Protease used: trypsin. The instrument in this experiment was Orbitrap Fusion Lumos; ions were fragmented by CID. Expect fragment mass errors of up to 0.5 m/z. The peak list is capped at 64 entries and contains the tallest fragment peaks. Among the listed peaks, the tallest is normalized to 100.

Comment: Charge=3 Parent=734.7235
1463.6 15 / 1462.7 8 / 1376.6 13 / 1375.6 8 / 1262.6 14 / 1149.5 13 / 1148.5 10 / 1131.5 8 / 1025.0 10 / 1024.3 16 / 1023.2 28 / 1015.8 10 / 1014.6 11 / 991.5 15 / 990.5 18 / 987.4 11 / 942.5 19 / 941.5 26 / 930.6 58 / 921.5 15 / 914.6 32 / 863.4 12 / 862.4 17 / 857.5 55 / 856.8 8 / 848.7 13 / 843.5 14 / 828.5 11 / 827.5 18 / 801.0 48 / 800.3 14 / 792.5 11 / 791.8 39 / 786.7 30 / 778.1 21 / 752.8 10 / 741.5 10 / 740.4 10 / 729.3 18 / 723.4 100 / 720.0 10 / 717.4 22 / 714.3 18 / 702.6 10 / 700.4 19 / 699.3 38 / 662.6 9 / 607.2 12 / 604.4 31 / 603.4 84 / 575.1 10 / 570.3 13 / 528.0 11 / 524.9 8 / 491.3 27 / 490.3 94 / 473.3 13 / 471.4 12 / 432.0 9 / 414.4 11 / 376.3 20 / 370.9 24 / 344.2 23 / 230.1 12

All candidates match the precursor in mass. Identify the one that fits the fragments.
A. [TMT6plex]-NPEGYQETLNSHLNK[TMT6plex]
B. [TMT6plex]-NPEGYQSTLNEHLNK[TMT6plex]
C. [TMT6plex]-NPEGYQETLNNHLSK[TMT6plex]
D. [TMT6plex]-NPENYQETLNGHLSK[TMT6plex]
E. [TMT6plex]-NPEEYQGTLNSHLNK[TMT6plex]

The answer is [TMT6plex]-NPEEYQGTLNSHLNK[TMT6plex], option E.

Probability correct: 99%
Peak annotations:
mz,ion
490.3,y2
603.4,y3
699.3,b4
604.4,y3 13C
491.3,y2 13C
941.5,y6
370.9,y4++
344.2,b1
376.3,y1
700.4,b4 13C
942.5,y6 13C
827.5,y5
990.5,b6
862.4,b5
800.3,b12++
570.3,b3
473.3,y2-NH3
607.2,y9++
863.4,b5 13C
471.4,y6++
828.5,y5 13C
528.0,y7++
414.4,y5++
752.8,y11++
740.4,y4
1148.5,b8
575.1,b8++
1375.6,b10
1462.7,b11
1131.5,b8-NH3